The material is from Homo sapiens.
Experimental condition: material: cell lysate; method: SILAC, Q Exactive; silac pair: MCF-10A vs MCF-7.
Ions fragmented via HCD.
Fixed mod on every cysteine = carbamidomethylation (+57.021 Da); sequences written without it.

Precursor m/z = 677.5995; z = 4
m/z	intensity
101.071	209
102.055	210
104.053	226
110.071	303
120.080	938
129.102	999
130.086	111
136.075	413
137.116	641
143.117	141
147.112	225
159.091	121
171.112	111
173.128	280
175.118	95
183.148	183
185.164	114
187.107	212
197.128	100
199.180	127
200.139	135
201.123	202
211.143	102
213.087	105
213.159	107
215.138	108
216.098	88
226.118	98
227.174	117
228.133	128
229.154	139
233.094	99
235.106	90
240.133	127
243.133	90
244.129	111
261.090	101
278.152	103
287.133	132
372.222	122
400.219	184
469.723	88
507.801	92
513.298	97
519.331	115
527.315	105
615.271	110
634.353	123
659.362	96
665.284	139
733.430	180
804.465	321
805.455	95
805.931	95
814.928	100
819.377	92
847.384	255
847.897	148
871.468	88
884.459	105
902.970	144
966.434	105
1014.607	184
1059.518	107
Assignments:
101.071,imm. Q
102.055,imm. E
104.053,imm. M
120.080,imm. F
129.102,y1-H2O
130.086,y1-NH3
147.112,y1
233.094,a2
261.090,b2
278.152,y2
507.801,y9 2+
519.331,y4
634.353,y5
665.284,b5
733.430,y6
804.465,y7
805.931,y14-H2O 2+
814.928,y14 2+
819.377,b7
847.384,b14 2+
871.468,y15 2+
966.434,b8
1014.607,y9
First choice: MEKEFPGFLENQKDPLAVDKIMK, 99%
Formula: C122H195N29O36S2
Calculated monoisotopic mass: 2706.3761 Da
Precursor mass error: -2.7 ppm
Explained intensity: 45%
Cleavages seen: 12 of 22
Protein: Protein S100-A10 (S100A10, P60903)
Order not fixed by the main ion series: M1-E2, K3-F5, P6-G7, E10-D14, P15-L16, K20-I21